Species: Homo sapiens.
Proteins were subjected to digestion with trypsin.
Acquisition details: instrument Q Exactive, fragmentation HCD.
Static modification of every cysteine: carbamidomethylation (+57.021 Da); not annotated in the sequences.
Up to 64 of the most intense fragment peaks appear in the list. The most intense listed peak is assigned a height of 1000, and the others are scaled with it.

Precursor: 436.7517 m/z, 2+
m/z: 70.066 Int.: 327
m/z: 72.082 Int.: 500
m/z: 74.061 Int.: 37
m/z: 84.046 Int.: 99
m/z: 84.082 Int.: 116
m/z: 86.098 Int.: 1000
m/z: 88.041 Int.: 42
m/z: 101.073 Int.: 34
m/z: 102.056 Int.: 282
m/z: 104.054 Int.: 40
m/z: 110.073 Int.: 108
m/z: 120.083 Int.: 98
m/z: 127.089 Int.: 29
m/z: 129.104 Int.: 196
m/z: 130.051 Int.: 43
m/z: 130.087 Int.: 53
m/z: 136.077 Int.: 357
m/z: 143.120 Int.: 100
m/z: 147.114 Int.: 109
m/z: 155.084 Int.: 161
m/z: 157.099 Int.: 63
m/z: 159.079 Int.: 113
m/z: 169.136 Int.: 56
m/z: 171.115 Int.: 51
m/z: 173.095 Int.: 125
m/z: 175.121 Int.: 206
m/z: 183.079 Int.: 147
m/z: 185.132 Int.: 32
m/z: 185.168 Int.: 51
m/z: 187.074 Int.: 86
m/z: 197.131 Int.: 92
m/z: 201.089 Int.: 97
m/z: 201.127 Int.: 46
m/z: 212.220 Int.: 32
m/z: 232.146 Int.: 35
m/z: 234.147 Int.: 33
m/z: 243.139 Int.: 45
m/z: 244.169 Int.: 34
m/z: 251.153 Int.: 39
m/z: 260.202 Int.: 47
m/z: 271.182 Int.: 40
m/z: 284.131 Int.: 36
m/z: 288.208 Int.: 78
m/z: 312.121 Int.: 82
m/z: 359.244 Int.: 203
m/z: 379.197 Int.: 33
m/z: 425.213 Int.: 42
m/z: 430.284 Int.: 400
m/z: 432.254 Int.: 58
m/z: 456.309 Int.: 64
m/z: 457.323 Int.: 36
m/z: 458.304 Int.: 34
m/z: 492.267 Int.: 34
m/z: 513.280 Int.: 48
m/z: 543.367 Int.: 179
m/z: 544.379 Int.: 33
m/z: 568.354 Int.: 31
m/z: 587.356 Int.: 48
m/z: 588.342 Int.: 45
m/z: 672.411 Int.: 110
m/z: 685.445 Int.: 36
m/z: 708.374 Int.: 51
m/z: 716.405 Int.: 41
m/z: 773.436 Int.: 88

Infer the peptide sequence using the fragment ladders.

The neutral mass calculated from the precursor m/z 436.7517 and charge 2+ is 871.489 Da.

y ladder, starting at 19.018 for water plus a proton, read from the C-terminus:
y1 175.121: +156.103 = R
y2 288.208: +113.087 = L/I
y3 359.244: +71.036 = A
y4 430.284: +71.040 = A
y5 543.367: +113.083 = L/I
y6 672.411: +129.044 = E
Whole peptide (MH+) minus the last y ion: 200.09 = possibly A + E

Putting the steps together: <gap 200.09>ELAALR. This is not a full sequence. Each L may be isoleucine.

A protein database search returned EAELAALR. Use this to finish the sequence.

200.09: EA, 200.080 by calculation
Total: 871.476 Da calculated, 871.489 Da from the precursor.

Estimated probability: 0.99
Annotated peaks: 86.098 = L/I immonium, 430.284 = y4, 102.056 = a1, 175.121 = y1, 359.244 = y3, 543.367 = y5, 183.079 = b2-18, 173.095 = a2, 672.411 = y6, 84.046 = E-18 immonium, 201.089 = b2, 312.121 = b3-18, 288.208 = y2, 243.139 = int(EL), 425.213 = b4-18, 271.182 = y2-17, 185.132 = int(LA)